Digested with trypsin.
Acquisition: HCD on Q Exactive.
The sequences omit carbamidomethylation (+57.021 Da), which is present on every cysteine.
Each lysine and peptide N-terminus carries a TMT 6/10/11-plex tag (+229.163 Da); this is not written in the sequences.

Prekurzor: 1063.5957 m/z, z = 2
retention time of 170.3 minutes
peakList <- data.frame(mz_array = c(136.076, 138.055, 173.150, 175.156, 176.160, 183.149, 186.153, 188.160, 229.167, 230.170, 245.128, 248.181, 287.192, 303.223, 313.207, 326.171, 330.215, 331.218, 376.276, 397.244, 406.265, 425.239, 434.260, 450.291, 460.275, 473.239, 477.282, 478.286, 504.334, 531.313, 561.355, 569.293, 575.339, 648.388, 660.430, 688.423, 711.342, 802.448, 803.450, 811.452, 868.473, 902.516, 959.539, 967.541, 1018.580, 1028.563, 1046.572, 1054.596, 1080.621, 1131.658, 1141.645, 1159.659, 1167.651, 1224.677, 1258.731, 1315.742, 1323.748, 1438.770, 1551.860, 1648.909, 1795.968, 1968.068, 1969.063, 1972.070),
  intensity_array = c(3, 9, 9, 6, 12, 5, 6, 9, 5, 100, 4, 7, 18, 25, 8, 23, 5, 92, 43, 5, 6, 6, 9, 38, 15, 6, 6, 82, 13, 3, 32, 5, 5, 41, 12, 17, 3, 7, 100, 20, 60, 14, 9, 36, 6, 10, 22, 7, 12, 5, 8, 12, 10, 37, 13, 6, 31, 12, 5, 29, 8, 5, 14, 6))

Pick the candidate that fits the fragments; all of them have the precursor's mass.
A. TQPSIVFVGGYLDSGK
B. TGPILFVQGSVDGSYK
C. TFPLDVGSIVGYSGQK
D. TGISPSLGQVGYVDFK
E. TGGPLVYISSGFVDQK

Candidate C: TFPLDVGSIVGYSGQK. Matches (b and y ions) = 3 for A, 3 for B, 26 for C, 3 for D and 4 for E.

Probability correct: 99%
Assignments: imm. Y 136.076; tag ion 230.170; int. FP 245.128; a1 303.223; int. PLD 326.171; b1 331.218; y1 376.276; int. PLDV 425.239; a2 450.291; b2-H2O 460.275; int. FPLD 473.239; b2 478.286; y2 504.334; y3 561.355; int. PLDVGS 569.293; b3 575.339; y4 648.388; a4 660.430; b4 688.423; b5 803.450; y5 811.452; y6 868.473; b6 902.516; b7 959.539; y7 967.541; a8 1018.580; b8-H2O 1028.563; b8 1046.572; prec-H2O^2 1054.596; y8 1080.621; a9 1131.658; b9-H2O 1141.645; b9 1159.659; y9 1167.651; y10 1224.677; b10 1258.731; b11 1315.742; y11 1323.748; y12 1438.770; y13 1551.860; y14 1648.909; y15 1795.968